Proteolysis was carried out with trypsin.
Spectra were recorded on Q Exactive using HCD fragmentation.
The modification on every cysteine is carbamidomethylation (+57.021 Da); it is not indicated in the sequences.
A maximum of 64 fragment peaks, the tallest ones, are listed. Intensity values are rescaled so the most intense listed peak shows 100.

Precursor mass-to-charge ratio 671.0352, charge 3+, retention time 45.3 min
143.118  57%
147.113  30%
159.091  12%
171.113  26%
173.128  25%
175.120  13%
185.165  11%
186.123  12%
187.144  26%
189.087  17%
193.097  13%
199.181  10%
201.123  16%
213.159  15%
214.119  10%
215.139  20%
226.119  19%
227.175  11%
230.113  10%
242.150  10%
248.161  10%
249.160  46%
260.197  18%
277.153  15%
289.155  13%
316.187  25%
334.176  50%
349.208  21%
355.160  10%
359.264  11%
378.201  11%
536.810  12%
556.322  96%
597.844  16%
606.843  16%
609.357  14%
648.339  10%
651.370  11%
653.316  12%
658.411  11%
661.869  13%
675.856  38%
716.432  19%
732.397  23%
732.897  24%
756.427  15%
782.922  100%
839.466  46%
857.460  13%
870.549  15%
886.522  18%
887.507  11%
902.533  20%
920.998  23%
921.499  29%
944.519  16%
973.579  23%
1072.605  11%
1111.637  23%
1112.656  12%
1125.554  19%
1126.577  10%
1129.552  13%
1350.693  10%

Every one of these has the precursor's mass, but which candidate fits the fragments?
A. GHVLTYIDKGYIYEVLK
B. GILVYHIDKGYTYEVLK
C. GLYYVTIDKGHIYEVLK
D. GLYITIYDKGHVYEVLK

Choose D, GLYITIYDKGHVYEVLK. Matched b and y ion counts: 5 for A, 6 for B, 8 for C and 15 for D.

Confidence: near certain, 99%
Matched peaks: 143.12 (a2+) | 147.11 (y1+) | 171.11 (b2+) | 260.20 (y2+) | 334.18 (b3+) | 359.26 (y3+) | 378.20 (int(YIT)) | 536.81 (y9++) | 651.37 (y5+) | 675.86 (y11++) | 732.40 (y12++) | 732.90 (y12++ isotope) | 782.92 (y13++) | 839.47 (y14++) | 921.00 (y15++) | 921.50 (y15++ isotope) | 944.52 (y8+) | 1072.61 (y9+) | 1350.69 (y11+)